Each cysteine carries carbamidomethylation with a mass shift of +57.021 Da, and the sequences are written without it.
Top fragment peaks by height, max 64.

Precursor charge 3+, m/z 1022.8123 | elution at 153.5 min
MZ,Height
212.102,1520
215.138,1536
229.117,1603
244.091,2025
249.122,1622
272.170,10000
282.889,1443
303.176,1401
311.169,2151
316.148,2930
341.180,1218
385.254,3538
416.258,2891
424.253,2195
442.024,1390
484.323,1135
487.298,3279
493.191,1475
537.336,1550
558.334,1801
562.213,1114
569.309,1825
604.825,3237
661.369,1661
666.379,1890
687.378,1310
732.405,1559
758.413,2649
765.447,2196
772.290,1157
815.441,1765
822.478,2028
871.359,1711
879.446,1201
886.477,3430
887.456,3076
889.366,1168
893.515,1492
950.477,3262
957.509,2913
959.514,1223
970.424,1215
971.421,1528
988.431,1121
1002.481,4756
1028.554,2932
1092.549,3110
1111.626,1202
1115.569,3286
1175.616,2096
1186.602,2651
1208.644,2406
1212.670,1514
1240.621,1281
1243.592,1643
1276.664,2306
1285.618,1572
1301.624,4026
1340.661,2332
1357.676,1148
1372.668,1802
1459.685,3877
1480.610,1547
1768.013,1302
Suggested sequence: SLDMDGNGVVSFEEFVTFAAAM(ox)TM(ox)VLPR
ID confidence: strong
Chemical formula: C134H208N32O44S3; Calculated mass: 3065.4184 Da; Error: -1.1 ppm; Share of listed intensity explained: 44%; Bond coverage: 13 of 27; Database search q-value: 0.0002; Protein: EF-hand domain-containing protein (A0A671W847); Location: 56-83; Order not shown by the fragments: S1-D3, M4-D5, G6-V9, S11-E14, F15-V16, T17-F18, T23-M24, P27-R28
Assigned peaks:
  272.170 y2
  316.148 b3
  385.254 y3
  484.323 y4
  493.191 internal SFEE
  562.213 b5
  732.405 y6
  772.290 b8-H2O
  815.441 y7-CH4SO
  871.359 b9-H2O
  879.446 y7
  886.477 y8-CH4SO
  889.366 b9
  950.477 y8
  957.509 y9-CH4SO
  970.424 b10-H2O
  971.421 b10-NH3
  988.431 b10
  1028.554 y10-CH4SO
  1092.549 y10
  1175.616 y11-CH4SO
  1276.664 y12-CH4SO
  1301.624 y24-H2O(2+)
  1340.661 y12
  1480.610 b14

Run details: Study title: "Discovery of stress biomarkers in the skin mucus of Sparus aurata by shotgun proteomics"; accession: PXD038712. The sample was sourced from Sparus aurata. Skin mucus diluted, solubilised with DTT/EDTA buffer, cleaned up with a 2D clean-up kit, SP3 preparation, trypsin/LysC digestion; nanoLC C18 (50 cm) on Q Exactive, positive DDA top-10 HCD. Conditions of this sample: material: skin mucus; treatment: hypoxia. Cleaved with trypsin. The instrument was Q Exactive.